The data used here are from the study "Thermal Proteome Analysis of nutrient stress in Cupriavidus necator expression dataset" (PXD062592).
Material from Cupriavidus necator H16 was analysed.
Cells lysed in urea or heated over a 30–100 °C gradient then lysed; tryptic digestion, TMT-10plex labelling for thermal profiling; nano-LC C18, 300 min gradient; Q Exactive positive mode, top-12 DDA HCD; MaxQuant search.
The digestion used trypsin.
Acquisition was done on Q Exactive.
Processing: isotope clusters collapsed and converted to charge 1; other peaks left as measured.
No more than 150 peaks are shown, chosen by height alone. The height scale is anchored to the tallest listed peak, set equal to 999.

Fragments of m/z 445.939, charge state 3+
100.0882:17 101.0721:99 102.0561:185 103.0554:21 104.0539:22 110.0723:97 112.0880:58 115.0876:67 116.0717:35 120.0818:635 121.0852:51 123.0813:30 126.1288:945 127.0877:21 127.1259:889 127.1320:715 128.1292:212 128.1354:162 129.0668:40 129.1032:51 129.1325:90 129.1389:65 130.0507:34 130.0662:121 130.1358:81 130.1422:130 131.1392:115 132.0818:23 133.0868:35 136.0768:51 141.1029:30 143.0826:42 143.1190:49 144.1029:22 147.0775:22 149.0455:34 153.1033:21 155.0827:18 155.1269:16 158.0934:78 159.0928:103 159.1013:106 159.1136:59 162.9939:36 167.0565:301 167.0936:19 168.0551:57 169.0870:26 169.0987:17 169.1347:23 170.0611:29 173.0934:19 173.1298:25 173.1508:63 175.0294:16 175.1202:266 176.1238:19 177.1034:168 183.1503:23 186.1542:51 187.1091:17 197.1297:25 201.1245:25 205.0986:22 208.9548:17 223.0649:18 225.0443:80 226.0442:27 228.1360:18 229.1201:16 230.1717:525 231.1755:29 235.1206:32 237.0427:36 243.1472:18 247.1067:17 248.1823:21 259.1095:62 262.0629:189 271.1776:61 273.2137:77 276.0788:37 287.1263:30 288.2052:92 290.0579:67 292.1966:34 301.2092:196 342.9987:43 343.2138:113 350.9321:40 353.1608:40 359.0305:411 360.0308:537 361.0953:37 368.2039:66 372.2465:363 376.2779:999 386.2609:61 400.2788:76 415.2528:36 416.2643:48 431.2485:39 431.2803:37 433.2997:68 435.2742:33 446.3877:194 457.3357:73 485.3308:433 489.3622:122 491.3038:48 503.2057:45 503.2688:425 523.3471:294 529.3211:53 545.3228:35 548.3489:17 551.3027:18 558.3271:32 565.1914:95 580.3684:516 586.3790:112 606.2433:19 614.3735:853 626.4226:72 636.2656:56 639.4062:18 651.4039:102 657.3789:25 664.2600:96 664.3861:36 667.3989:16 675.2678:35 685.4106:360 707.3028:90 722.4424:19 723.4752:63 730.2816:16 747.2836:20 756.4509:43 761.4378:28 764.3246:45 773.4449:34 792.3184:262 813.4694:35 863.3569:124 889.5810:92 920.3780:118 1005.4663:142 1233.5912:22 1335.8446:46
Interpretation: [+229.1629]-AALEAAGFK[+229.1629]
How sure: secure, 99%
Modified residues: a TMT 6/10/11-plex tag on the N-terminus and a TMT 6/10/11-plex tag on K9
Calculated mass: 1334.7964 Da
Intensity explained: 55%
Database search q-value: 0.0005
Protein's organism: Cupriavidus necator
Interpreted peaks: 102.0561 -> immonium E; 120.0818 -> immonium F; 121.0852 -> immonium F isotope; 126.1288 -> tag reporter; 127.1259 -> tag reporter; 127.1320 -> tag reporter; 128.1292 -> tag reporter; 128.1354 -> tag reporter; 129.1325 -> tag reporter; 129.1389 -> tag reporter; 130.1358 -> tag reporter; 130.1422 -> tag reporter; 131.1392 -> tag reporter; 230.1717 -> cleaved tag; 231.1755 -> cleaved tag isotope; 273.2137 -> a1; 301.2092 -> b1; 372.2465 -> b2; 376.2779 -> y1; 457.3357 -> a3; 485.3308 -> b3; 523.3471 -> y2; 580.3684 -> y3; 586.3790 -> a4; 614.3735 -> b4; 651.4039 -> y4; 667.3989 -> b5-H2O; 685.4106 -> b5; 722.4424 -> y5; 756.4509 -> b6; 813.4694 -> b7